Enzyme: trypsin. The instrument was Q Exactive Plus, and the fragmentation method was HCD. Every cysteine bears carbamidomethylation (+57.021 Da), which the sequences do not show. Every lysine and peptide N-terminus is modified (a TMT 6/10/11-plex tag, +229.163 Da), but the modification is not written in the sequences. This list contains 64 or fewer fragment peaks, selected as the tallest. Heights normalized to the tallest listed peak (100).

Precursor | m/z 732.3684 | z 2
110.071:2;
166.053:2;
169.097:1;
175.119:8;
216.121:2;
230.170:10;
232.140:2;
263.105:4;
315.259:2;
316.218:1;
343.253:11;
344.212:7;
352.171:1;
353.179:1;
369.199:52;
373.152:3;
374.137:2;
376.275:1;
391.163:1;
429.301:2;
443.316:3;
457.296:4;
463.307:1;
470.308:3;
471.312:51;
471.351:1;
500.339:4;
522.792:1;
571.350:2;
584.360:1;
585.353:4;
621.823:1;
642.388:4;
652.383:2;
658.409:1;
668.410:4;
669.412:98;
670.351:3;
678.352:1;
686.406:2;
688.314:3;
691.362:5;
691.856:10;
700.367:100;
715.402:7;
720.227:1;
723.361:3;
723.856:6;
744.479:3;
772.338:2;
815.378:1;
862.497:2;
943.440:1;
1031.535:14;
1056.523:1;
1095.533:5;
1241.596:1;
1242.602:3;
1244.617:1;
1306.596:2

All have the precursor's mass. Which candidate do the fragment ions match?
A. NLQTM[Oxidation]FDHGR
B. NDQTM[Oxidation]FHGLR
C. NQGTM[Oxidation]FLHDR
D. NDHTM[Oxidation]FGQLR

Best fit: A
Totals of matched b and y ions: 8 for A, 2 for B, 2 for C and 2 for D.

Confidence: 99%
Assigned peaks: 700.367 (precursor-CH4SO^2), 369.199 (y3), 1031.535 (b7-CH4SO), 230.170 (tag ion), 175.119 (y1), 344.212 (b1), 723.856 (precursor-NH3^2), 1095.533 (b7), 585.353 (b3), 457.296 (b2), 723.361 (precursor-H2O^2), 232.140 (y2), 110.071 (imm. H), 429.301 (a2), 686.406 (b4), 316.218 (a1), 658.409 (a4), 815.378 (y7-CH4SO), 352.171 (y3-NH3), 943.440 (y8-CH4SO), 1056.523 (y9-CH4SO)